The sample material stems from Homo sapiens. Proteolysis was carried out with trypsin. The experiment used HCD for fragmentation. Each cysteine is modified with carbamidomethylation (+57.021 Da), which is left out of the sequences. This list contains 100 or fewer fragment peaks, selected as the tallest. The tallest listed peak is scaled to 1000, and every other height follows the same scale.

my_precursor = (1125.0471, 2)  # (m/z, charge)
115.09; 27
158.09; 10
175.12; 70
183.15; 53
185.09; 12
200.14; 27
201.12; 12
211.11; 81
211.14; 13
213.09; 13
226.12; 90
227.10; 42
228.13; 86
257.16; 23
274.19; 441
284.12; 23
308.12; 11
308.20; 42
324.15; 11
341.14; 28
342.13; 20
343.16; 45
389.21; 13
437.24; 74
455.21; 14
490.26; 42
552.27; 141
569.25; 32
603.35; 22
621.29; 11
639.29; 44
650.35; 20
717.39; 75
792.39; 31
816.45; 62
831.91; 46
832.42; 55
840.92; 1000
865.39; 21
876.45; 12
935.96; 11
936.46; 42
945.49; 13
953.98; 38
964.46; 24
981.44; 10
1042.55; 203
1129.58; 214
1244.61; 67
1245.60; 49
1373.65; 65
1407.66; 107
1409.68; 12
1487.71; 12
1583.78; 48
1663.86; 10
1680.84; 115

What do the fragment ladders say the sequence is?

With m/z 1125.0471 and charge 2+, the precursor has a neutral mass of 2248.080 Da.

y fragments, read from the C-terminus, starting with one water and one proton (19.018):
y1 175.12: +156.10 = R
y2 274.19: +99.07 = V
y3 389.21: +115.02 = D
y4 490.26: +101.05 = T
y5 603.35: +113.09 = L/I
y6 717.39: +114.04 = N
y7 816.45: +99.06 = V
y8 945.49: +129.04 = E
y9 1042.55: +97.06 = P
y10 1129.58: +87.03 = S
y11 1244.61: +115.03 = D
y12 1373.65: +129.04 = E
y14 1583.78: +210.13 = perhaps L/I + P (order unknown)
y15 1680.84: +97.06 = P
Remainder from the last y ion to MH+: 568.25 = a gap of unknown composition

For the b series, read from the N-terminus and start from a proton (1.007):
b2 228.13: +227.12 = perhaps A + R, or L/I + N, or Q + V (order unknown)
b3 343.16: +115.03 = D
b5 569.25: +226.09 = perhaps E + P (order unknown)
b 876.45: +307.20 = a gap of unknown composition

Reading, N- to C-terminus: {227.12}D{226.09}P{210.13}EDSPEVNLTDVR (unresolved stretches are given as masses). Read L as L or I.

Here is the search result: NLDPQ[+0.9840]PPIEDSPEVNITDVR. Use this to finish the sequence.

227.12 Da is NL, whose residues add up to 227.127.
226.09 Da is PQ[+0.9840], whose residues add up to 226.095.
210.13 Da is PI, whose residues add up to 210.137.
Peptide mass: 2248.086 Da (calculated).

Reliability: high
Fragment ions:
y15++: 840.92
y2+: 274.19
y10+: 1129.58
y9+: 1042.55
internal-PPIED: 552.27
y15+: 1680.84
b2+: 228.13
b2-NH3+: 211.11
y6+: 717.39
internal-Q[+0.9840]PPI: 437.24
y1+: 175.12
y11+: 1244.61
y12+: 1373.65
y7+: 816.45
y15-NH3++: 832.42
internal-PI-CO: 183.15
y14+: 1583.78
y15-H2O++: 831.91
b3+: 343.16
internal-PPIEDS: 639.29
internal-PQ[+0.9840]: 227.10
internal-PPI: 308.20
y4+: 490.26
y17++: 953.98
b5+: 569.25
y14++: 792.39
a2+: 200.14
y2-NH3+: 257.16
y5+: 603.35
internal-DPQ[+0.9840]: 342.13
internal-LDPQ[+0.9840]: 455.21
y8+: 945.49
y3+: 389.21
internal-PI: 211.14
internal-DP: 213.09
internal-SP: 185.09
b8+: 876.45
internal-PQ[+0.9840]P: 324.15
y1-NH3+: 158.09